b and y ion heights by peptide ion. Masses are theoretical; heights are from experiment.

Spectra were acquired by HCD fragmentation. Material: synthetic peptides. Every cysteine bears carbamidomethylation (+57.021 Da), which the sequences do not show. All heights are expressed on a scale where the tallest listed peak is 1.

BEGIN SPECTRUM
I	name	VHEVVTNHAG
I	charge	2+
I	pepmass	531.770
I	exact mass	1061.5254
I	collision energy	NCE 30
237.13=1.000 = b2;
482.24=0.880 = y9^2;
826.41=0.710 = y8;
366.18=0.470 = b3;
458.74=0.420 = b8^2;
697.36=0.330 = y7;
494.25=0.210 = b9^2;
499.23=0.190 = y5;
598.29=0.180 = y6;
465.25=0.170 = b4;
779.40=0.150 = b7;
284.14=0.130 = y3;
398.18=0.100 = y4;
963.46=0.080 = y9;
564.31=0.070 = b5;
147.08=0.020 = y2
END SPECTRUM

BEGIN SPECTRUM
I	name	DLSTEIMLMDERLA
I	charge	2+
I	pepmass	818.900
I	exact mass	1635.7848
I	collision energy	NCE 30
978.47=1.000 = y8;
847.43=0.680 = y7;
734.35=0.650 = y6;
1091.56=0.600 = y9;
488.28=0.470 = y4;
603.31=0.420 = y5;
229.12=0.400 = b2;
1220.60=0.260 = y10;
546.24=0.240 = b5;
1408.68=0.160 = y12;
316.15=0.150 = b3;
1321.65=0.150 = y11;
359.24=0.140 = y3;
659.32=0.120 = b6;
790.37=0.110 = b7;
203.14=0.040 = y2;
417.20=0.040 = b4;
903.45=0.040 = b8
END SPECTRUM

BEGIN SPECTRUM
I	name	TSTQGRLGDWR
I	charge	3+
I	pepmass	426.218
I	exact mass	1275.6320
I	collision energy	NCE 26
361.20=1.000 = y2;
544.78=0.840 = y9^2;
588.30=0.530 = y10^2;
494.26=0.290 = y8^2;
430.23=0.200 = y7^2;
189.09=0.150 = b2;
175.12=0.040 = y1;
533.25=0.020 = y4;
646.33=0.020 = y5
END SPECTRUM

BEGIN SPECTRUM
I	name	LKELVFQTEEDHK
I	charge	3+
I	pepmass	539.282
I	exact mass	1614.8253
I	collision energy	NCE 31
758.33=1.000 = y6;
284.17=0.490 = y2;
583.38=0.420 = b5;
657.28=0.350 = y5;
1033.46=0.310 = y8;
528.24=0.260 = y4;
687.83=0.260 = y11^2;
751.88=0.240 = y12^2;
886.39=0.240 = y7;
242.19=0.210 = b2;
517.23=0.210 = y8^2;
730.45=0.200 = b6;
371.23=0.180 = b3;
484.31=0.130 = b4;
566.77=0.130 = y9^2;
147.11=0.110 = y1;
379.67=0.110 = y6^2;
623.31=0.080 = y10^2;
1132.53=0.060 = y9;
858.51=0.050 = b7;
443.70=0.040 = y7^2;
365.73=0.030 = b6^2;
429.76=0.020 = b7^2;
480.28=0.020 = b8^2;
264.62=0.010 = y4^2
END SPECTRUM

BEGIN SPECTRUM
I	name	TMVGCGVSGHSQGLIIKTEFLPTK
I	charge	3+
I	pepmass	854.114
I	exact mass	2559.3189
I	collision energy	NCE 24
233.10=1.000 = b2;
1115.09=0.667 = y21^2;
345.21=0.500 = y3;
928.52=0.500 = y17^2;
1164.62=0.500 = y22^2;
332.16=0.333 = b3;
1006.56=0.333 = y19^2;
835.46=0.167 = y7
END SPECTRUM

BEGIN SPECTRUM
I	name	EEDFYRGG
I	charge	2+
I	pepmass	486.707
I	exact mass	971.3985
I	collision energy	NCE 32
452.23=1.000 = y4;
714.32=0.640 = y6;
599.29=0.470 = y5;
289.16=0.340 = y3;
843.36=0.060 = y7;
133.06=0.040 = y2;
259.09=0.040 = b2;
300.15=0.040 = y5^2
END SPECTRUM

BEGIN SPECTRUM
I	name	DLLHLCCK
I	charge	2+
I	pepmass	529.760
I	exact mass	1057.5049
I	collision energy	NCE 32
359.16=1.000 = y5^2;
717.32=0.990 = y5;
580.26=0.750 = y4;
229.12=0.680 = b2;
415.70=0.670 = y6^2;
467.17=0.630 = y3;
830.40=0.340 = y6;
307.14=0.330 = y2;
147.11=0.320 = y1;
479.26=0.310 = b4;
472.25=0.160 = y7^2;
592.35=0.140 = b5;
752.38=0.110 = b6;
342.20=0.040 = b3;
912.41=0.040 = b7
END SPECTRUM

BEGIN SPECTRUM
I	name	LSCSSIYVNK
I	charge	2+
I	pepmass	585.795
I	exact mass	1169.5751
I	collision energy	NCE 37
261.16=1.000 = y2;
523.29=0.750 = y4;
360.22=0.490 = y3;
810.44=0.470 = y7;
201.12=0.370 = b2;
723.40=0.310 = y6;
147.11=0.230 = y1;
1057.50=0.220 = y9;
970.47=0.200 = y8;
636.37=0.150 = y5;
448.19=0.100 = b4;
535.22=0.040 = b5;
361.15=0.030 = b3;
485.74=0.030 = y8^2
END SPECTRUM

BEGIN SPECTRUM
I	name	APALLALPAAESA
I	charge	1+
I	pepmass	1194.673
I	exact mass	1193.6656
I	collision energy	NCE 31
537.34=1.000 = b6;
466.30=0.750 = b5;
545.26=0.590 = y6;
650.42=0.350 = b7;
353.22=0.310 = b4;
240.13=0.190 = b3;
169.10=0.170 = b2;
658.34=0.160 = y7;
818.51=0.030 = b9;
177.09=0.020 = y2;
377.17=0.020 = y4;
747.48=0.020 = b8;
1018.59=0.020 = b11;
889.55=0.010 = b10
END SPECTRUM

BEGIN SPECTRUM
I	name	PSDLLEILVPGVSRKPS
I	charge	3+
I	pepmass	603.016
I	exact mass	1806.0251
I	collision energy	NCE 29
414.24=1.000 = y8^2;
827.47=0.933 = y8;
768.41=0.367 = b7;
881.50=0.300 = b8;
655.33=0.167 = b6;
203.10=0.133 = y2;
413.20=0.100 = b4;
463.77=0.100 = y9^2;
641.38=0.100 = y12^2;
811.98=0.100 = y15^2;
855.49=0.100 = y16^2;
300.12=0.067 = b3;
526.29=0.067 = b5;
574.33=0.067 = y5;
697.92=0.067 = y13^2;
730.42=0.067 = y7;
926.54=0.067 = y9;
980.57=0.067 = b9
END SPECTRUM

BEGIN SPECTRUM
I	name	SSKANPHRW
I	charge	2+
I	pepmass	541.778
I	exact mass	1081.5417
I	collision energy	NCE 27
595.31=1.000 = y4;
780.39=0.740 = y6;
709.35=0.690 = y5;
454.75=0.670 = y7^2;
488.25=0.400 = b5;
439.73=0.330 = b8^2;
374.20=0.290 = b4;
498.26=0.210 = y3;
303.17=0.140 = b3;
361.20=0.140 = y2;
908.48=0.090 = y7
END SPECTRUM